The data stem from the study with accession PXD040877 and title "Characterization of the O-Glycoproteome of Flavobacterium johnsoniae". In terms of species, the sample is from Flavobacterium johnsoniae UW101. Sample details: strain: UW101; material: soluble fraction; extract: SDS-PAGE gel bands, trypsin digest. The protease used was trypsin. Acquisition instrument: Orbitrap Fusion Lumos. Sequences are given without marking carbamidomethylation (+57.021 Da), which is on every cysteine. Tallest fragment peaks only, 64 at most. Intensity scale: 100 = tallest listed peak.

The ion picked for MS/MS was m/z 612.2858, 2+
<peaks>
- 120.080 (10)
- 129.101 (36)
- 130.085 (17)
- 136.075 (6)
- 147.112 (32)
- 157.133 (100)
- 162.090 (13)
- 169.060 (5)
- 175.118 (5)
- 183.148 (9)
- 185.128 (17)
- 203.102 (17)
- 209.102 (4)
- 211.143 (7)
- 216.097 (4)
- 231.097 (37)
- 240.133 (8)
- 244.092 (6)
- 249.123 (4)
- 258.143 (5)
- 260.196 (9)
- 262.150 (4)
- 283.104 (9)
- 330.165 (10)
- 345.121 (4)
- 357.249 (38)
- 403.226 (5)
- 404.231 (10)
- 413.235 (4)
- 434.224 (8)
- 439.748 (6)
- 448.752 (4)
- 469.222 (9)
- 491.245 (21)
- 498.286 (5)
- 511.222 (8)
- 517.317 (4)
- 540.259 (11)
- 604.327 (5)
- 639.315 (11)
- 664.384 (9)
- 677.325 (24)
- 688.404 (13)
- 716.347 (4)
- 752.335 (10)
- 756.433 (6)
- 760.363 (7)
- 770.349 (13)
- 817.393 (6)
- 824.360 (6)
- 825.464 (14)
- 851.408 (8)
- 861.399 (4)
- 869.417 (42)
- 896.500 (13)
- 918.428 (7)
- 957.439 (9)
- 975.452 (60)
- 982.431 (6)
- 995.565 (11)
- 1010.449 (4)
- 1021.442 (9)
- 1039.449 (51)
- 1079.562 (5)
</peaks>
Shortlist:
1) AIGGTM[Oxidation]WGGTEK (confident)
Molecular formula: C52H82N14O18S; Error: -6.7 ppm; Share of listed intensity explained: 48%; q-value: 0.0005; Source protein: Aldo/keto reductase (Fjoh_4616, A5FAZ9); Neutral mass: 1222.557 Da; Peptide ends: one end was not made by the enzyme
Fragment ions: 129.101 -> y1-H2O; 130.085 -> y1-NH3; 147.112 -> y1; 157.133 -> a2; 185.128 -> b2; 216.097 -> int. GGT; 258.143 -> y2-H2O; 434.224 -> y4; 491.245 -> y5; 511.222 -> y10-H2O++; 677.325 -> y6; 760.363 -> y7-CH4SO; 824.360 -> y7; 918.428 -> y9-CH4SO; 975.452 -> y10-CH4SO; 982.431 -> y9; 1021.442 -> y10-H2O; 1039.449 -> y10